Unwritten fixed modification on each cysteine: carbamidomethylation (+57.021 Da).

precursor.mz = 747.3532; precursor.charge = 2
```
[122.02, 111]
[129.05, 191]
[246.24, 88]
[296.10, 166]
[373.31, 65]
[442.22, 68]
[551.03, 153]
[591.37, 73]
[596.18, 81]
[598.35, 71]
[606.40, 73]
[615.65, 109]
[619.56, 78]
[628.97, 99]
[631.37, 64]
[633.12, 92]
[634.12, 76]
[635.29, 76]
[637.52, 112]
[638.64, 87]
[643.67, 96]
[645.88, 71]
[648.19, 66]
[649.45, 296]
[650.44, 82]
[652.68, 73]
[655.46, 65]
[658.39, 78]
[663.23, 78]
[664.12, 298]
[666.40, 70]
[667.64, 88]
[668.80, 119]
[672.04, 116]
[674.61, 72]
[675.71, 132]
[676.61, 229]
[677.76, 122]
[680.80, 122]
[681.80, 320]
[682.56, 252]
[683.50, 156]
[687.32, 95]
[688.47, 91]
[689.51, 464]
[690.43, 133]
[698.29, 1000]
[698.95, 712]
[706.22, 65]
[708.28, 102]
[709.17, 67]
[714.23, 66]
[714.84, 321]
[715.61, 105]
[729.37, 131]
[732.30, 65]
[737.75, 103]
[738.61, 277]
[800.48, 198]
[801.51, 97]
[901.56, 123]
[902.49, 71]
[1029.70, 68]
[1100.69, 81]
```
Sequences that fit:
- S[Phospho]PEAKTPAKEEAR [98%]
Intensity explained: 31% | From protein: Neurofilament heavy polypeptide (NEFH, P12036) | Observed mass: 1492.692 Da | Residues whose order the peaks leave open: P2-E3, P7-E11, A12-R13
Peak identities:
246.24 → y2
296.10 → b3-H3PO4
442.22 → y8-H2O^2
551.03 → y10^2
596.18 → b6-H3PO4
606.40 → y11-H2O^2
664.12 → y12^2
666.40 → a6
698.29 → p-H3PO4^2
738.61 → p-H2O^2
800.48 → y7
801.51 → y7 13C
901.56 → y8
902.49 → y8 13C
1029.70 → y9
1100.69 → y10

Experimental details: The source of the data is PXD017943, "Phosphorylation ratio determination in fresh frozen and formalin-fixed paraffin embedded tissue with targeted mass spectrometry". Sample source (organism): Homo sapiens. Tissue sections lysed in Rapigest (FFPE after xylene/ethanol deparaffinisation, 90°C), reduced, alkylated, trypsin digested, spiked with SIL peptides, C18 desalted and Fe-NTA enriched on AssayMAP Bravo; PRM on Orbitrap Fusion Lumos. Recorded for this sample: material: formalin-fixed paraffin-embedded brain tissue; clinical group: normal brain. Mass spectrometer used: Orbitrap Fusion Lumos. The fragment scans are low resolution (about ±0.5 m/z).